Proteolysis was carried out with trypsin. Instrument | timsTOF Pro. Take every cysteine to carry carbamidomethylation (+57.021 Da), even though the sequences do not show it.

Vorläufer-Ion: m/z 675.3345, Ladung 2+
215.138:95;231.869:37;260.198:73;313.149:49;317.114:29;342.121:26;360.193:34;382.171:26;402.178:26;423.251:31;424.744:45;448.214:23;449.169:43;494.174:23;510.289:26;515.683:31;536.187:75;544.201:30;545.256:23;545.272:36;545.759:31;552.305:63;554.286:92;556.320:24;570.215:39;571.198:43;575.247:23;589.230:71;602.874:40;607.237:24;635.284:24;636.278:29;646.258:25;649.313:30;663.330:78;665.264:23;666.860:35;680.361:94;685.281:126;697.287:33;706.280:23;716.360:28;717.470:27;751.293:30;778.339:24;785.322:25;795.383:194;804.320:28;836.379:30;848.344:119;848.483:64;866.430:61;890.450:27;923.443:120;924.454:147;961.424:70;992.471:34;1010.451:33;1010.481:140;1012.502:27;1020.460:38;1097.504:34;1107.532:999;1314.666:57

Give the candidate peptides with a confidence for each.
ELPSGADQEYLK
Chance of being right: 0.99

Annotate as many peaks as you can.
260.198 (y2 +LK), 552.305 (y4 +EY), 680.361 (y5 +Q), 795.383 (y6 +D), 866.430 (y7 +A), 923.443 (y8 +G), 1010.481 (y9 +S), 1107.532 (y10 +P), 663.330 (y5-NH3), 992.471 (y9-H2O), 545.256 (y10-H2O(2+)), 545.759 (y10-NH3(2+)), 215.138 (a2), 313.149 (internal PSGA)

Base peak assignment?
That peak, m/z 1107.532, is y10: the last 10 residues (PSGADQEYLK), charge 1+.

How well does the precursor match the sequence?
The error is +2.5 ppm relative to the theoretical m/z of 675.3328.